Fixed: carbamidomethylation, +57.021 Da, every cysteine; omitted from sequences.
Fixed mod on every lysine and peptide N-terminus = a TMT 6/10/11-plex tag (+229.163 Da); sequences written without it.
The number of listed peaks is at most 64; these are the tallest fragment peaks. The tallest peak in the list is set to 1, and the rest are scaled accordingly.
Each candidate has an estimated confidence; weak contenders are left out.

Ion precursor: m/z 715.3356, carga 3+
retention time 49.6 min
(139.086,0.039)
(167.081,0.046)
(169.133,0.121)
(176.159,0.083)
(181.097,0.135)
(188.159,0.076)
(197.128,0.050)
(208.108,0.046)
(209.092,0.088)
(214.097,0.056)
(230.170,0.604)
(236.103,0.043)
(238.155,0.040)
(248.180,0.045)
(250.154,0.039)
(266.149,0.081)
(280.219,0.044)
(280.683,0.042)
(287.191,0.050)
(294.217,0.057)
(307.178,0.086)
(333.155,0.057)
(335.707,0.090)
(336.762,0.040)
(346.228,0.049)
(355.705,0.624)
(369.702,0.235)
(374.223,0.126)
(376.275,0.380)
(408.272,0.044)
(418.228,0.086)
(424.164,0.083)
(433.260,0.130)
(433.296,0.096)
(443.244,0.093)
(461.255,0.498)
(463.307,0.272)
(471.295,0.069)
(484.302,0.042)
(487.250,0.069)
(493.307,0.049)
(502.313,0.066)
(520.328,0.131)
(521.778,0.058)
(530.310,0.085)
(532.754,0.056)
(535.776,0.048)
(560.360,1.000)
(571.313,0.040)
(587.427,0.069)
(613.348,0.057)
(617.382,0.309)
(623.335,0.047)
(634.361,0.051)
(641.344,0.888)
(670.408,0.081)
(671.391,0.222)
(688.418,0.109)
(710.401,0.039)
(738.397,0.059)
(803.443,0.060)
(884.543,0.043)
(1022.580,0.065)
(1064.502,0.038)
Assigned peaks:
- 560.36: y3
- 641.34: b5-H3PO4
- 230.17: cleaved tag
- 461.26: b3
- 376.28: y1
- 463.31: y2
- 671.39: y4-NH3
- 433.26: a3
- 374.22: b2
- 169.13: int. PV-CO
- 688.42: y4
- 443.24: b3-H2O
- 335.71: y4-H2O++
- 670.41: y4-H2O
- 738.40: b6-H3PO4
- 197.13: int. PV
- 287.19: b1
- 346.23: a2
- 884.54: y6
- 280.68: y3++
Best match: GSSPT(ph)PPCS(ph)PVQPSK
Assignment confidence: confident
Mods: phosphorylation on T5 and phosphorylation on S9
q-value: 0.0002
Protein: Double-stranded RNA-binding protein Staufen homolog 2 (STAU2, Q9NUL3)
Residues: 484-498
Precursor neutral mass: 2142.985 Da
Order not shown by the fragments: P4-S9, P10-V11

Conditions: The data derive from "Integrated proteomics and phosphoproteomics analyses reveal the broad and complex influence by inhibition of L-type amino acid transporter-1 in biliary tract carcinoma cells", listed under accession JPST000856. The sample was sourced from Homo sapiens. Recorded for this sample: strain: KKU-100; material: biliary tract cancer cells; extract: IMAC phosphopeptide enrichment. Enzyme: trypsin. Instrument for these spectra: Q Exactive.